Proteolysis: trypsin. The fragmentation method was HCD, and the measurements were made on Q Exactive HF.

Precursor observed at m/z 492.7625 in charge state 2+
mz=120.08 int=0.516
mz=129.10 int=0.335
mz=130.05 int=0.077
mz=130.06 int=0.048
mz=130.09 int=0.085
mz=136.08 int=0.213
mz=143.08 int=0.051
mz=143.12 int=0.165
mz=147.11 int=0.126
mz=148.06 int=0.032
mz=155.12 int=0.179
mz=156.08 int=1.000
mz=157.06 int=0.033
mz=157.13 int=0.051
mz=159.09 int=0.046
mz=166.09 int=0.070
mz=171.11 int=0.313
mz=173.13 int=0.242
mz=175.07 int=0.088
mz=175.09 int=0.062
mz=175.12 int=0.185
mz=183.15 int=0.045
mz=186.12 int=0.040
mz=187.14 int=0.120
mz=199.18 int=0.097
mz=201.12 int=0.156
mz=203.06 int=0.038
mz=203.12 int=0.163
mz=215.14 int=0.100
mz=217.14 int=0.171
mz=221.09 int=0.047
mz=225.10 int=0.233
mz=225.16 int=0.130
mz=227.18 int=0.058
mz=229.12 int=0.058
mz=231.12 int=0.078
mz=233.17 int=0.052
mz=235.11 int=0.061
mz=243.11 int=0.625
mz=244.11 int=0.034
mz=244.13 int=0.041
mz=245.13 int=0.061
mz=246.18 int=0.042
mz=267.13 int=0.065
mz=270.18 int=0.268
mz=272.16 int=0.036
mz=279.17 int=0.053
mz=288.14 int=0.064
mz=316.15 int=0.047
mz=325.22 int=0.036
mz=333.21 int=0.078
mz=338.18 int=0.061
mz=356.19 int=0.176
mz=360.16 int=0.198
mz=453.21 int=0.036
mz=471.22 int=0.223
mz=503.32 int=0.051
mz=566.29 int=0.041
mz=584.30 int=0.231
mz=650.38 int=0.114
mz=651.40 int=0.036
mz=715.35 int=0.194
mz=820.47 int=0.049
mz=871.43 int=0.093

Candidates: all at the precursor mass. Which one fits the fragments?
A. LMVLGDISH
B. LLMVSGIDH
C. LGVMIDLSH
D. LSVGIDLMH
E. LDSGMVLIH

Candidate C, LGVMIDLSH. Ion types: b and y; matched: 6 for A, 3 for B, 9 for C, 3 for D and 4 for E.

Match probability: 99%
Assignments: y1 at 156.08; y2 at 243.11; y3 at 356.19; y4 at 471.22; y5 at 584.30; y6 at 715.35; y8 at 871.43; b2 at 171.11; b3 at 270.18; y2-H2O at 225.10; y3-H2O at 338.18; y4-H2O at 453.21; y5-H2O at 566.29; a2 at 143.12; LS-CO internal at 173.13; LS internal at 201.12; VM-CO internal at 203.12; MI-CO internal at 217.14; ID internal at 229.12; VM internal at 231.12; MI internal at 245.13; GVM internal at 288.14; DLS internal at 316.15; MID internal at 360.16